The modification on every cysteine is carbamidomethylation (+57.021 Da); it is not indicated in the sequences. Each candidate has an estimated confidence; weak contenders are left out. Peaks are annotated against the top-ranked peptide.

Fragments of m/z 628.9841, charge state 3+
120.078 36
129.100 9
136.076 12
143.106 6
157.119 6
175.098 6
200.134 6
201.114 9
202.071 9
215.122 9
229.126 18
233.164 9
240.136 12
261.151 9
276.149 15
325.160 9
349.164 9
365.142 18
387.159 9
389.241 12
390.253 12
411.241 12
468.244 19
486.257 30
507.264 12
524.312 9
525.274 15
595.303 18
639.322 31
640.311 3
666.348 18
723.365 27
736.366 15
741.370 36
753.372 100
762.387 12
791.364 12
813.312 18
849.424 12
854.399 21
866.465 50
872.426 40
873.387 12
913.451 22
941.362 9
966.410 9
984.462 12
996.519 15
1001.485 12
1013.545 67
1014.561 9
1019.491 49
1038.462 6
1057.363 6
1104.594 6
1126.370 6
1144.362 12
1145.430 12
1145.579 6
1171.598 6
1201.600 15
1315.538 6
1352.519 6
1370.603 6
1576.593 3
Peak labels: 389.24 (y3 +LEK), 753.37 (y6 +NSY), 866.47 (y7 +L), 1013.55 (y8 +F), 507.26 (y8++), 1201.60 (y10 +GM), 486.26 (b4), 741.37 (b7 +PTG), 872.43 (b8 +M), 1019.49 (b9 +F), 849.42 (y7-NH3), 996.52 (y8-NH3), 240.14 (b2-H2O), 468.24 (b4-H2O), 666.35 (b6-H2O), 723.37 (b7-H2O), 854.40 (b8-H2O), 1001.49 (b9-H2O), 120.08 (immonium F), 136.08 (immonium Y)
Peptide call: EKLDPTGMFLNSYLEK 90%
Modified residues: none; Molecular formula: C85H133N19O27S; Calculated mass: 1883.9339 Da; Error: -1.8 ppm; Intensity explained: 56%; Bonds covered: 7 of 15; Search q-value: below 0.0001

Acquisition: For digestion, trypsin was used.